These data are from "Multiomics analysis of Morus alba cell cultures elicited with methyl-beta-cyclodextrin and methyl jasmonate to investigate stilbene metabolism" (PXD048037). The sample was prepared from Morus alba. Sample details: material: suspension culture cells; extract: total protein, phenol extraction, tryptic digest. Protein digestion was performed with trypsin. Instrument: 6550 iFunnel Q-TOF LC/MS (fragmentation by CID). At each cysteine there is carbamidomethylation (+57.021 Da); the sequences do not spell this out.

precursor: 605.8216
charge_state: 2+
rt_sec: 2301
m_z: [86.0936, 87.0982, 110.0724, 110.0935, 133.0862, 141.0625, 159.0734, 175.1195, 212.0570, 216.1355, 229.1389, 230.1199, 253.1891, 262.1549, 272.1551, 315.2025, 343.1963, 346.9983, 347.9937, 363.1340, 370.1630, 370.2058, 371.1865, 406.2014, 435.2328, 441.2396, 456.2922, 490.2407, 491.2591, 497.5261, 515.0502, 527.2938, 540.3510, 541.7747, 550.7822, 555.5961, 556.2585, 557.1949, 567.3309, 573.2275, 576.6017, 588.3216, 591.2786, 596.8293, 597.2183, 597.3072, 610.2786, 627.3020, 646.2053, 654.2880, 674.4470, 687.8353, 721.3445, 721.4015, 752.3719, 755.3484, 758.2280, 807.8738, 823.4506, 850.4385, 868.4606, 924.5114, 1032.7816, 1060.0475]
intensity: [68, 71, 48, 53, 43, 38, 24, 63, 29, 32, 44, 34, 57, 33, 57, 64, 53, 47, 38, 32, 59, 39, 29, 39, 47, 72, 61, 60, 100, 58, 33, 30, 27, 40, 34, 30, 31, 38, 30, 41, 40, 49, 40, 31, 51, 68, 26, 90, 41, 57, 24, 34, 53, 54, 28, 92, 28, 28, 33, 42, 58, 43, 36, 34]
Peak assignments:
- 175.1195: y1
- 490.2407: y3
- 627.3020: y4
- 755.3484: y5
- 491.2591: y7++
- 159.0734: b2
- 343.1963: b4
- 721.4015: b7
- 850.4385: b8
- 610.2786: y4-NH3
- 315.2025: a4
- 597.3072: p-NH3++
- 86.0936: imm(L/I)
- 110.0724: imm(H)
Peptide matches:
1) ASALIQHEWR (99%)
Modified residues: none
Precursor mass error: +2.6 ppm
Explained intensity: 29%
Cleavages seen: 8 of 9
From protein: Mitochondrial outer membrane protein porin of 36 kDa (L484_021090, W9R9M3)
Residues: 237-246
Observed mass: 1209.629 Da
Order not fixed by the main ion series: A1-S2